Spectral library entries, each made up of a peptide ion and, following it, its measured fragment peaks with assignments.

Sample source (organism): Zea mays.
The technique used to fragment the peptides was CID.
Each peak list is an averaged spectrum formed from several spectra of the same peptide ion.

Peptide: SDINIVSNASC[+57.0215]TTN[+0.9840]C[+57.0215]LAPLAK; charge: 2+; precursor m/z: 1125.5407
428.280 100 y4+
430.186 36 b4+
499.316 35 y5+
515.275 21 a5+
526.243 14 b5-NH3+
529.253 11
543.269 74 b5+
612.399 11 y6+
614.342 10 a6+
625.310 15
642.336 68 b6+
729.368 23 b7+
772.426 15 y7+
825.399 11 b8-H2O+
843.409 12 b8+
887.452 15 y8+
897.420 13 b9-NH3+
914.446 37 b9+
968.456 10
988.502 12 y9+
1001.474 12 b10+
1089.547 12 y10+
1116.520 13 p-H2O++
1117.019 26 p-NH3++
1249.576 9 y11+
1336.608 15 y12+
1407.646 8 y13+
1608.721 10 y15+
Certainty: very strong

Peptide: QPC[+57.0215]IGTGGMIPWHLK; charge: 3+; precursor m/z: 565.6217
251.146 5 internal HL
340.692 8 y5++
347.177 5
369.116 15 b3-NH3+
397.250 17 y3+
421.191 17 internal PWH
454.203 6
465.217 9
482.198 5 b4-NH3+
499.230 6 b4+
512.254 22
552.283 4
583.327 18 y4+
609.307 5
640.266 7 b6-NH3+
662.365 6
673.373 7
679.276 6
680.377 100 y5+
696.307 3 b7-H2O+
736.299 8
753.326 22 b8-H2O+
771.333 21 b8+
772.438 7
788.389 5
793.465 12 y6+
826.377 5
831.445 5
840.489 7
841.480 6
856.372 9
884.362 25 b9-H2O+
902.373 17 b9+
978.510 5
1038.548 4 y9+
1084.611 4
Certainty: very strong